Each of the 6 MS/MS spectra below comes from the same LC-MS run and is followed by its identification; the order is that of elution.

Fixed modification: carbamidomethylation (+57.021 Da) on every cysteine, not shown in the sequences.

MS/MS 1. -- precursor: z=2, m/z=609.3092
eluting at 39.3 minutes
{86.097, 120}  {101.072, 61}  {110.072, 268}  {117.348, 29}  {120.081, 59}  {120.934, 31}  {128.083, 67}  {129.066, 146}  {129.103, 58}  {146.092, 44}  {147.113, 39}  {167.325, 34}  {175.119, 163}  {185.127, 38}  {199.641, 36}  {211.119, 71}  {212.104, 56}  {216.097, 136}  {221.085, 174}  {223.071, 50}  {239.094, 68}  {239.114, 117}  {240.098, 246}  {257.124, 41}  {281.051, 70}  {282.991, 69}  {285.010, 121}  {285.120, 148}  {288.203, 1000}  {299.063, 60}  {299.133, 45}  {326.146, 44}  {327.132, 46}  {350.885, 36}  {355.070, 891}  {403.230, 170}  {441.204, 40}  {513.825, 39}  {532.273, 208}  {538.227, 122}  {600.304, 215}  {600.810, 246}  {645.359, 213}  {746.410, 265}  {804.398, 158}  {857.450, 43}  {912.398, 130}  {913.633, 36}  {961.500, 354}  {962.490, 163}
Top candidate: QQSQTLEDLR (confident, 99%)
Molecular formula: C49H84N16O20 | Bonds covered: 7 of 9 | Precursor neutral mass: 1216.604 Da
Ion assignments: {"86.10": "immonium L/I", "101.07": "a1", "175.12": "y1", "216.10": "int. QS", "239.11": "b2-H2O", "240.10": "b2-NH3", "257.12": "b2", "288.20": "y2", "326.15": "b3-H2O", "327.13": "b3-NH3", "403.23": "y3", "532.27": "y4", "600.30": "parent-H2O++", "600.81": "parent-H2O++ iso1", "645.36": "y5", "746.41": "y6", "857.45": "y7-NH3", "912.40": "b8-H2O", "961.50": "y8"}

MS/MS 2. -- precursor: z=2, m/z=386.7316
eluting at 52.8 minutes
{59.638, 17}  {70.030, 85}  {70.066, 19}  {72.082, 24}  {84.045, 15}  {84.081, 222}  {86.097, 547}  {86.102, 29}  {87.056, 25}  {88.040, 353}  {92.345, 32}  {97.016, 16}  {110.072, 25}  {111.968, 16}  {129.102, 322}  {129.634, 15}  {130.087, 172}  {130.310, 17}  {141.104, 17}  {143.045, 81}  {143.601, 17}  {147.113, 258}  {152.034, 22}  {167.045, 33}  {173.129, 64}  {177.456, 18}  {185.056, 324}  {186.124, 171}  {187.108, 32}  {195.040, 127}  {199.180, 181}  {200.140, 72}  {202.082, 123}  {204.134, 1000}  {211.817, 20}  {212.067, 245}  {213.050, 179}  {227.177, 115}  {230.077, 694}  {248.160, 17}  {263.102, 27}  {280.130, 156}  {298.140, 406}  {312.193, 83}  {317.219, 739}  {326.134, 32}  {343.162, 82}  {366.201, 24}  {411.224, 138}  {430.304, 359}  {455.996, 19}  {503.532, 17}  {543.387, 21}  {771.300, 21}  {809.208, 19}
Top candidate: DNILLGK (confident, 99%)
Molecular formula: C34H61N9O11 | Bonds covered: 5 of 6 | Species: Helicobacter pylori | Precursor neutral mass: 771.449 Da
Ion assignments: {"84.08": "immonium K-NH3", "86.10": "immonium L/I", "87.06": "immonium N", "88.04": "a1", "129.10": "y1-H2O", "130.09": "y1-NH3", "147.11": "y1", "186.12": "y2-H2O", "187.11": "y2-NH3", "199.18": "int. IL-CO", "202.08": "a2", "204.13": "y2", "212.07": "b2-H2O", "213.05": "b2-NH3", "227.18": "int. IL", "230.08": "b2", "317.22": "y3", "326.13": "b3-NH3", "343.16": "b3", "430.30": "y4", "543.39": "y5"}

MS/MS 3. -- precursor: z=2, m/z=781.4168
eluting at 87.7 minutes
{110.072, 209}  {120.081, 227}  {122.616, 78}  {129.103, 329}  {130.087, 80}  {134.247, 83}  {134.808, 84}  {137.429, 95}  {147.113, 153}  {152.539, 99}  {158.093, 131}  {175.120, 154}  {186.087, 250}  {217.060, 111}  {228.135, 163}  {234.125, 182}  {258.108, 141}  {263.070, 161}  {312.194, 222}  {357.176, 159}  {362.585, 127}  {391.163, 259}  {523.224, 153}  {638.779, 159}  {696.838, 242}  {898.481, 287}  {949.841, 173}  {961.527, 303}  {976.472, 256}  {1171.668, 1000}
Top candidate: M(ox)DKPLGISTVETVR (probable, 90%)
Molecular formula: C66H116N18O23S | Bonds covered: 4 of 13 | Precursor neutral mass: 1560.819 Da
Ion assignments: {"158.09": "y1-NH3", "175.12": "y1", "263.07": "b2", "391.16": "b3", "961.53": "y9", "1171.67": "y11"}

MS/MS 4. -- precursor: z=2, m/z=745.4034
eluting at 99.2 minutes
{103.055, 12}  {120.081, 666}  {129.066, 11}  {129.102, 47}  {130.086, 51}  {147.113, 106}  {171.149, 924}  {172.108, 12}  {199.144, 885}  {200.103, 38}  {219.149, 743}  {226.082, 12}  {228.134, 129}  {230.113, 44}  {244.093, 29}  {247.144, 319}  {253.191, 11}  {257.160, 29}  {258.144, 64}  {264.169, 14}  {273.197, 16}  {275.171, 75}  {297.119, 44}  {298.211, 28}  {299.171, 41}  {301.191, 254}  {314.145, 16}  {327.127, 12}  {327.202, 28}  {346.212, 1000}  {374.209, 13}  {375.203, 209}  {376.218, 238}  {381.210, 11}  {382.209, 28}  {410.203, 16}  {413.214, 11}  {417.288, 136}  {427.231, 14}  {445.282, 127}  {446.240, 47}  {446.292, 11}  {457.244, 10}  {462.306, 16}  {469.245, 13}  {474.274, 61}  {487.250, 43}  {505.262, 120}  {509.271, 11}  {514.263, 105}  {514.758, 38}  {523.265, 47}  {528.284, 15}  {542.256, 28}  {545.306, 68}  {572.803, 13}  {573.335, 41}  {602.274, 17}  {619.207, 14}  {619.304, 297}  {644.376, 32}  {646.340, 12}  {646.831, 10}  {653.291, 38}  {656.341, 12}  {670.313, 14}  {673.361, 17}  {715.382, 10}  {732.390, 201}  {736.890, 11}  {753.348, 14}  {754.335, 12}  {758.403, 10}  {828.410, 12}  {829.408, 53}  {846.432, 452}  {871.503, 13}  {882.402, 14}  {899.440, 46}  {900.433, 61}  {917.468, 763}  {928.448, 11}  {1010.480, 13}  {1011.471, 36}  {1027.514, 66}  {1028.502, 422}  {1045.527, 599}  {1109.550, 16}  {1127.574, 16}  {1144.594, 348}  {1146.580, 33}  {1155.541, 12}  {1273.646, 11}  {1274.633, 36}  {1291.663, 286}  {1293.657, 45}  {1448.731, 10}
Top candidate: VVFVQANLNETQK (confident, 99%)
Molecular formula: C66H108N18O21 | Bonds covered: 11 of 12 | Species: Helicobacter pylori | Precursor neutral mass: 1488.792 Da
Ion assignments: {"120.08": "immonium F", "129.10": "y1-H2O", "130.09": "y1-NH3", "147.11": "y1", "171.15": "a2", "172.11": "int. QA-CO", "199.14": "b2", "200.10": "int. QA", "219.15": "int. VF-CO", "226.08": "int. NE-H2O", "228.13": "int. VQ", "230.11": "int. TQ", "244.09": "int. NE", "247.14": "int. VF", "257.16": "y2-H2O", "258.14": "y2-NH3", "275.17": "y2", "299.17": "int. VQA", "314.15": "int. QAN", "346.21": "b3", "375.20": "int. FVQ", "376.22": "y3", "413.21": "int. VQAN", "417.29": "a4", "427.23": "int. QANL", "445.28": "b4", "446.24": "int. FVQA", "474.27": "int. VFVQ", "487.25": "y4-H2O", "505.26": "y4", "514.26": "y9-H2O++", "514.76": "y9-NH3++", "523.27": "y9++", "572.80": "y10++", "573.34": "b5", "602.27": "y5-NH3", "619.30": "y5", "644.38": "b6", "646.34": "y11++", "732.39": "y6", "736.89": "parent-NH3++", "829.41": "y7-NH3", "846.43": "y7", "871.50": "b8", "917.47": "y8", "1027.51": "y9-H2O", "1028.50": "y9-NH3", "1045.53": "y9", "1127.57": "y10-NH3", "1144.59": "y10", "1273.65": "y11-H2O", "1274.63": "y11-NH3", "1291.66": "y11"}

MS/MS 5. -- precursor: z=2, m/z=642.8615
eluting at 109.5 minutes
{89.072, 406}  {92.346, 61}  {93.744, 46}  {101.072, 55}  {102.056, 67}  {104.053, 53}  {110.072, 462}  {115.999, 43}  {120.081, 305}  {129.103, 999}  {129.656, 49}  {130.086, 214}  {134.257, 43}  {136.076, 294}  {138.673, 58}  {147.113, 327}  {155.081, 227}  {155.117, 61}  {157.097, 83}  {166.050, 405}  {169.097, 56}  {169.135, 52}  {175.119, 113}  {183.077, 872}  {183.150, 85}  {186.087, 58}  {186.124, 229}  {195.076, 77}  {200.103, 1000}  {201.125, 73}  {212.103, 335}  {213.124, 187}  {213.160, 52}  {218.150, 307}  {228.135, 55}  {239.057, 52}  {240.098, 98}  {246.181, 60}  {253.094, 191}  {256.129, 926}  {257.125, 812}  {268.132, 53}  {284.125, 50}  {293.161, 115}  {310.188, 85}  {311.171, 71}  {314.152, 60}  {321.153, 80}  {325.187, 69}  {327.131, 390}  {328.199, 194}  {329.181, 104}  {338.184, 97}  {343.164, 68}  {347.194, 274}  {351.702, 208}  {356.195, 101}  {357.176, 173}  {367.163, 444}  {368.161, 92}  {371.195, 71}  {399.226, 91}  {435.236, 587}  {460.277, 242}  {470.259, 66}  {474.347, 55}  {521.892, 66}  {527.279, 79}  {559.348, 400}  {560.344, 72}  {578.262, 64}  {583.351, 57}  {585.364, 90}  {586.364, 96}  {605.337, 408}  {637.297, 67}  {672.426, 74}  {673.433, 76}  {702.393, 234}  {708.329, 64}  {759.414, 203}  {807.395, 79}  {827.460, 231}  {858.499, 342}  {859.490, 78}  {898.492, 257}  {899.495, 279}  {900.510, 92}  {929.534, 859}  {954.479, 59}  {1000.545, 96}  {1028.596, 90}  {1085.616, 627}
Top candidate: AQGVADAIVIEAK (confident, 99%)
Molecular formula: C56H97N15O19 | Bonds covered: 10 of 12 | Precursor neutral mass: 1283.708 Da
Ion assignments: {"101.07": "immonium Q", "102.06": "immonium E", "129.10": "y1-H2O", "130.09": "y1-NH3", "147.11": "y1", "183.08": "b2-NH3", "200.10": "b2", "201.13": "y2-NH3", "218.15": "y2", "228.14": "int. GVA", "240.10": "b3-NH3", "257.13": "b3", "328.20": "y6-NH3++", "329.18": "y3-H2O", "338.18": "b4-H2O", "343.16": "int. GVAD", "347.19": "y3", "356.20": "b4", "357.18": "int. VADA", "371.20": "int. ADAI", "399.23": "int. DAIV", "460.28": "y4", "559.35": "y5", "672.43": "y6", "858.50": "y8", "929.53": "y9", "1028.60": "y10", "1085.62": "y11"}

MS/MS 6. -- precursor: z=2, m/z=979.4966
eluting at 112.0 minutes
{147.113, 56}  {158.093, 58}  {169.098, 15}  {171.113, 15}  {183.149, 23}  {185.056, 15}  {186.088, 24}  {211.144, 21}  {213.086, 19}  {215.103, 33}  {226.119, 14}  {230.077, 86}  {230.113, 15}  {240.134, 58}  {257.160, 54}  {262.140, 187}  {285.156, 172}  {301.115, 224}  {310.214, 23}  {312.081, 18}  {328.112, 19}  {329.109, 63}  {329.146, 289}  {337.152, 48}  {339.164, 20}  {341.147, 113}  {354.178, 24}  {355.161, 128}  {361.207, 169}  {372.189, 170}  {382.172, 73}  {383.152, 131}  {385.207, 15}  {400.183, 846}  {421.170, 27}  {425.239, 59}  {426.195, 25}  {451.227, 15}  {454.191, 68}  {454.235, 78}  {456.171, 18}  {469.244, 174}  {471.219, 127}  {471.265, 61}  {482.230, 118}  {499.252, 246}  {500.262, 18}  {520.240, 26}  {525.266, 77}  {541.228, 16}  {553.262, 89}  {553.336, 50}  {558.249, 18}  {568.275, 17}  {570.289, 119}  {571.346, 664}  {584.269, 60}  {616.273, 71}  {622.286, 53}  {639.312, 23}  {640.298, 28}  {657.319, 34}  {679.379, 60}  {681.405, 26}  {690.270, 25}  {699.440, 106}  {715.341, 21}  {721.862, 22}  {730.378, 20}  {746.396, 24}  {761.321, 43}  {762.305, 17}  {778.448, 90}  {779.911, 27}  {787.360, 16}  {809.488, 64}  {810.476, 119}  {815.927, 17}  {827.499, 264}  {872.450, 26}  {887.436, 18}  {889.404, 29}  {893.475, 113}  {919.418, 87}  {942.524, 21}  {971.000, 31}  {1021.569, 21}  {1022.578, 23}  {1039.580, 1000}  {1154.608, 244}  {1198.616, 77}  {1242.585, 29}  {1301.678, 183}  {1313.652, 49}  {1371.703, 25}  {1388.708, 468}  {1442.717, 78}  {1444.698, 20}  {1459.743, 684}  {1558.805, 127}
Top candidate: VDNAVASFDPDQKPIVDK (confident, 99%)
Molecular formula: C86H136N22O30 | Bonds covered: 15 of 17 | Precursor neutral mass: 1956.979 Da
Ion assignments: {"147.11": "y1", "158.09": "int. NA-CO", "171.11": "int. AV", "183.15": "int. PI-CO", "186.09": "int. NA", "211.14": "int. PI", "213.09": "int. DP", "215.10": "b2", "230.08": "int. DN", "257.16": "int. QK", "262.14": "y2", "285.16": "int. NAV", "301.12": "int. DNA", "310.21": "int. PIV", "328.11": "int. DPD", "329.15": "b3", "341.15": "int. PDQ", "361.21": "y3", "372.19": "a4", "382.17": "b4-H2O", "383.15": "b4-NH3", "400.18": "b4", "421.17": "int. ASFD", "425.24": "int. PIVD", "456.17": "int. DPDQ", "469.24": "int. PDQK", "482.23": "b5-NH3", "499.25": "b5", "553.26": "b6-NH3", "553.34": "y5-H2O", "570.29": "b6", "571.35": "y5", "639.31": "b7-H2O", "640.30": "b7-NH3", "657.32": "b7", "679.38": "int. PDQKPI", "699.44": "y6", "721.86": "y13-NH3++", "730.38": "y13++", "779.91": "y14++", "787.36": "b8-NH3", "809.49": "y7-H2O", "810.48": "y7-NH3", "827.50": "y7", "872.45": "y16++", "919.42": "b9", "942.52": "y8", "1021.57": "y9-H2O", "1022.58": "y9-H2O iso1", "1039.58": "y9", "1154.61": "y10", "1301.68": "y11", "1388.71": "y12", "1442.72": "y13-NH3", "1459.74": "y13", "1558.81": "y14"}

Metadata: Sample conditions: organism: Helicobacter pylori. Protease used: trypsin.